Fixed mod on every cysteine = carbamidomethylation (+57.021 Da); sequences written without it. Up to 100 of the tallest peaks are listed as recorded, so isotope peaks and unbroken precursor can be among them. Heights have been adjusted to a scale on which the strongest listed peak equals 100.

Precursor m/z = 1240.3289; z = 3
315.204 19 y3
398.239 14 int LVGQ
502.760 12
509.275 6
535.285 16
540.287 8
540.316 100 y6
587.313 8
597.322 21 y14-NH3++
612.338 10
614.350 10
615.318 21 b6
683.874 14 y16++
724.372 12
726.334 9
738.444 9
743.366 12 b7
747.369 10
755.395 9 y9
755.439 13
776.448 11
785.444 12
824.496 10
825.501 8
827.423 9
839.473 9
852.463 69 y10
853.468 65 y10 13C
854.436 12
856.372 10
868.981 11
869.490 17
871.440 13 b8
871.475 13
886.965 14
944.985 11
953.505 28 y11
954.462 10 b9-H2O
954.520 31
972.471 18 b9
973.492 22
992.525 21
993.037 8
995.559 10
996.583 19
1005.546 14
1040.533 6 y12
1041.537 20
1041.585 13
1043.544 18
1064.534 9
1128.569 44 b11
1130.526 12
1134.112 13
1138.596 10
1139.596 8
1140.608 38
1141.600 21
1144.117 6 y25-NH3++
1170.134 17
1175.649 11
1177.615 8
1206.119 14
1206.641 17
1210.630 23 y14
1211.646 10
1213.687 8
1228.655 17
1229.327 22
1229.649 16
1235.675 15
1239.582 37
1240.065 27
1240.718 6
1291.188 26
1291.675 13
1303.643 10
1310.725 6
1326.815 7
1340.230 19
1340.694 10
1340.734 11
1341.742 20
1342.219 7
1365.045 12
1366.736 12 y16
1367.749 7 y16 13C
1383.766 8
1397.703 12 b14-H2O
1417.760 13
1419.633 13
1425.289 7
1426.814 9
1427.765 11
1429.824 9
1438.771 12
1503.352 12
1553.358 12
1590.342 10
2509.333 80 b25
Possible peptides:
  IDMAAIQQTGVSSIDQLLVGQIAGVAVSTPSGAPGAPAK | 0.90
Formula: C161H272N44O54S; Monoisotopic mass: 3717.9611 Da; Backbone bonds with an ion: 13 of 38; Order not shown by the fragments: I1-I6, G10-V11, S12-A23, G24-V25, A26-V27, S31-A33, P34-A36, P37-K39

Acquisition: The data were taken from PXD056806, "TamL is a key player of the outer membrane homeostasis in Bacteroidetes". The sample originates from Flavobacterium johnsoniae. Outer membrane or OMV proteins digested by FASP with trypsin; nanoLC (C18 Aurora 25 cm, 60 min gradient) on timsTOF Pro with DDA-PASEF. Sample details: medium: CYE medium. The protein sample was treated with trypsin for digestion. Measurements were performed with timsTOF Pro as the instrument.